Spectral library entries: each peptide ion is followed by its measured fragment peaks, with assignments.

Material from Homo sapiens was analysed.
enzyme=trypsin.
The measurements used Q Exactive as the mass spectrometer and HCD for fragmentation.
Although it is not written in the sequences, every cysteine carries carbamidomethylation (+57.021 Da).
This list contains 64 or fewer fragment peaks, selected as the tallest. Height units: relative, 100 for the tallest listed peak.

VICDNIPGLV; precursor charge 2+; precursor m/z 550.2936
86.097  100 <L/I immonium>
155.081  25 <int(PG)>
385.243  23 <y4>
118.086  19 <y1>
390.107  16 <int(CDN)>
268.165  16 <int(IPG)>
503.191  12 <int(ICDN)>
602.259  11 <b5>
185.165  10 <a2>
715.344  10 <b6>
120.081  9
231.170  8 <y2>
143.118  8 <int(GL-CO)>
240.170  7
133.043  7 <C(cam) immonium>
213.159  7 <b2>
136.075  6
171.112  5 <int(GL)>
475.195  5
127.086  5 <int(PG-CO)>
616.276  5
276.064  5 <int(CD)>
588.244  4
339.238  4
215.139  4
585.232  4 <b5-NH3>
229.118  4
343.161  4 <int(DNI)>
342.201  4
389.147  4 <int(ICD)>
458.169  3
272.160  3
84.045  3
698.313  3 <b6-NH3>
367.233  3 <y4-H2O>
84.081  3
670.320  3
557.239  3
102.055  3
86.061  3
190.053  3
288.191  3 <y3>
201.123  3
373.189  3 <b3>
171.076  3
101.071  3
129.102  3
869.417  2 <b8>
200.139  2
120.066  2
166.086  2
687.347  2 <a6>
416.223  2
574.266  2 <a5>
143.081  2
87.056  2 <N immonium>
132.102  2
486.220  2
175.119  2
167.055  2
217.154  2
342.128  2
200.102  2
171.149  2
Reliability: high, 99%

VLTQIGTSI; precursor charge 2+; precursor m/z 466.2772
86.097  100 <L/I immonium>
132.102  41 <y1>
219.133  41 <y2>
185.165  32 <a2>
72.081  31 <V immonium>
213.159  22 <b2>
173.128  19
230.113  18 <int(TQ)>
201.123  12 <y2-H2O>
74.061  9 <T immonium>
343.197  9 <int(LTQ)>
70.066  7
442.266  6 <b4>
341.181  6
228.097  6
120.081  5
101.071  5 <Q immonium>
215.139  5 <int(LT)>
325.186  5 <int(LTQ-H2O)>
359.192  5 <y4-H2O>
189.087  4 <int(TS)>
424.254  4 <b4-H2O>
586.292  3
296.196  3 <b3-H2O>
314.207  3 <b3>
84.045  3 <Q-NH3 immonium>
313.223  3
136.076  3
258.144  3
234.123  3
69.070  3
233.149  2
171.076  2 <int(TS-H2O)>
159.076  2 <int(GT)>
454.265  2
284.160  2
212.103  2 <int(TQ-H2O)>
315.165  2
171.113  2 <int(IG)>
242.149  2 <int(QI)>
240.134  2
353.218  2
129.102  2
197.128  2 <int(LT-H2O)>
141.066  2 <int(GT-H2O)>
254.149  2 <int(IGT-H2O)>
483.257  2
677.400  2
298.139  2
272.160  2 <int(IGT)>
555.348  2 <b5>
363.023  2
279.169  2
143.117  2 <int(IG-CO)>
472.276  2 <y5-H2O>
155.118  2
131.081  2 <int(GT-CO)>
400.219  2 <int(TQIG)>
187.107  1
175.119  1
214.155  1 <int(QI-CO)>
383.191  1
182.081  1
235.108  1
Reliability: high, 99%